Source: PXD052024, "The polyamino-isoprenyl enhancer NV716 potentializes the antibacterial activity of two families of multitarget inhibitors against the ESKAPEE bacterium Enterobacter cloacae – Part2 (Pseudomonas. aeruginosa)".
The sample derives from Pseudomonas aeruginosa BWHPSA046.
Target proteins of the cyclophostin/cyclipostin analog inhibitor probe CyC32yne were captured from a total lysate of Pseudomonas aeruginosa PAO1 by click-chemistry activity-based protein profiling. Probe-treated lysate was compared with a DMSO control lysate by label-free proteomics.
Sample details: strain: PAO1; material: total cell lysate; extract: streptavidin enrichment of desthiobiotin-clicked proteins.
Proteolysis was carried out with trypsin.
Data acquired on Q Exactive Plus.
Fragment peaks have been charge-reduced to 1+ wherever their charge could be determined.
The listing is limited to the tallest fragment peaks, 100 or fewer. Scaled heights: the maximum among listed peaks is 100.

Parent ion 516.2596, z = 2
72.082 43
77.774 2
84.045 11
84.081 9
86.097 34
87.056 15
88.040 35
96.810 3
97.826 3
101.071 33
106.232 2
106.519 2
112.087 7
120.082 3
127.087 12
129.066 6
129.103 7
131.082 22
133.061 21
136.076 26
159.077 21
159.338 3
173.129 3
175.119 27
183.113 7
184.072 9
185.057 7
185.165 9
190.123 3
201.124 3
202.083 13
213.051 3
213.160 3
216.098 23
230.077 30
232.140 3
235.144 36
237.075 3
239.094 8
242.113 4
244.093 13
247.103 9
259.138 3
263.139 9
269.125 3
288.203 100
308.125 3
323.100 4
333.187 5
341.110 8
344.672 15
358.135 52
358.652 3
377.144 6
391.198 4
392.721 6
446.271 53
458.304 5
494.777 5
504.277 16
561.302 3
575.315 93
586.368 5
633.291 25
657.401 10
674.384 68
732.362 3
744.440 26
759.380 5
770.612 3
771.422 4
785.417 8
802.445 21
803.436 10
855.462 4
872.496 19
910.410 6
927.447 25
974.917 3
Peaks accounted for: 175.119 -> y1 | 288.203 -> y2 | 504.277 -> y4 | 575.315 -> y5 | 674.384 -> y6 | 802.445 -> y7 | 230.077 -> b2 | 358.135 -> b3 | 785.417 -> y7-NH3 | 392.721 -> y7-H2O++ | 213.051 -> b2-NH3 | 341.110 -> b3-NH3 | 87.056 -> a1 | 202.083 -> a2 | 216.098 -> int(DQ-CO) | 244.093 -> int(DQ) | 72.082 -> imm(V) | 84.045 -> imm(Q-NH3) | 86.097 -> imm(L/I) | 88.040 -> imm(D) | 101.071 -> imm(Q) | 112.087 -> imm(R-NH3)
Leading candidate: NDQVATDIR
Confidence: secure
Modifications: none | Chemical formula: C41H70N14O17 | Calculated mass: 1030.5043 Da | Precursor mass error: +0.3 ppm | Share of listed intensity explained: 56% | Cleavages seen: 6 of 8 | Source protein: Argininosuccinate lyase (argH, P50987) | Species: Pseudomonas aeruginosa | Measured neutral mass: 1030.505 Da